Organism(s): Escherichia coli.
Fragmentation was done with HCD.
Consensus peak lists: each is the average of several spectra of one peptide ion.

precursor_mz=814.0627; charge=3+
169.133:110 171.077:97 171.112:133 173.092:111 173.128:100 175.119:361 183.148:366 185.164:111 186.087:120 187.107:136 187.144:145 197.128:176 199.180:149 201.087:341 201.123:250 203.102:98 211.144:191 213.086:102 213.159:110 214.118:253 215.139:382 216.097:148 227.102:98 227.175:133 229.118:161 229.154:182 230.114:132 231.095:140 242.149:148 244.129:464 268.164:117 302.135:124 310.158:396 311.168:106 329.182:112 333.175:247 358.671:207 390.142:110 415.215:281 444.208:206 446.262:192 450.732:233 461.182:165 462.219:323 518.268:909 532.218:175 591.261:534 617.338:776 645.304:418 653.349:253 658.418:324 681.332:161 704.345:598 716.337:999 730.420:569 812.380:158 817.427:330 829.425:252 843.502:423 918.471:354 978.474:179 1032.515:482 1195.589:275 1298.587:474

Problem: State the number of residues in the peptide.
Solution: 22 residues long.

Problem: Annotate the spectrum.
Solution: 333.18 y3 +GEK, 462.22 y4 +E, 591.26 y5 +E, 704.35 y6 +L, 817.43 y7 +L, 918.47 y8 +T, 1032.52 y9 +N, 1195.59 y10 +Y, 1298.59 y11 +C, 390.14 b3 +C[Carbamidomethyl]TQ, 461.18 b4 +A, 532.22 b5 +A, 645.30 b6 +L, 716.34 b7 +A, 829.43 b8 +L, 444.21 y4-H2O, 450.73 y8-H2O++, 311.17 internal-NTL-H2O, 329.18 internal-NTL

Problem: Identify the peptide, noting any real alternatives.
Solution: {"C[Carbamidomethyl]TQAALALAELCYNTLLEEGEK": "99%"}